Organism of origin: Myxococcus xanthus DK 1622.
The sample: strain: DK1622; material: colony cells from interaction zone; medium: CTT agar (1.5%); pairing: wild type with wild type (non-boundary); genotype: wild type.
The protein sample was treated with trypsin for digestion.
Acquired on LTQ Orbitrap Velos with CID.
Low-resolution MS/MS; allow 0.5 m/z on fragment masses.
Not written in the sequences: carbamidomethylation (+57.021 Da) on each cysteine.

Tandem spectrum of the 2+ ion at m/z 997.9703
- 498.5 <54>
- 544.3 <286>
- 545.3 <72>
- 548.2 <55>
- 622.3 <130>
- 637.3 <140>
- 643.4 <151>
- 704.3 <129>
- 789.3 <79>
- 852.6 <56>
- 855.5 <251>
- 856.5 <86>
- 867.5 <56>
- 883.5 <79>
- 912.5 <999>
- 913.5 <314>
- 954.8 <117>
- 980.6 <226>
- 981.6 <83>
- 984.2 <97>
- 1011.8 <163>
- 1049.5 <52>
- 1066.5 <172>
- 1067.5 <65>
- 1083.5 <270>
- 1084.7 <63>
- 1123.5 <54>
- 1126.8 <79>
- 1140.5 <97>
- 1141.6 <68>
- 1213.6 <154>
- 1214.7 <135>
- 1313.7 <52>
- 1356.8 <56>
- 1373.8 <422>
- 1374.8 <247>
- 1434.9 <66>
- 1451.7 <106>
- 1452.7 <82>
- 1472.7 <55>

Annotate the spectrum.
544.3	y6
643.4	y7
855.5	y9
912.5	y10
1011.8	y11
1126.8	y12
1213.6	y13
1373.8	y14
1472.7	y15
622.3	b5
1083.5	b9
1140.5	b10
1451.7	b13
852.6	b7-NH3
1066.5	b9-NH3
1123.5	b10-NH3
545.3	y6 iso1
856.5	y9 iso1
913.5	y10 iso1
1067.5	b9-NH3 iso1
1084.7	b9 iso1
1141.6	b10 iso1
1214.7	y13 iso1
1374.8	y14 iso1
1452.7	b13 iso1

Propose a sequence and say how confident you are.
FFNNVCSDVGPDVGGAALR - 99%

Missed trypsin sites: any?
None were missed.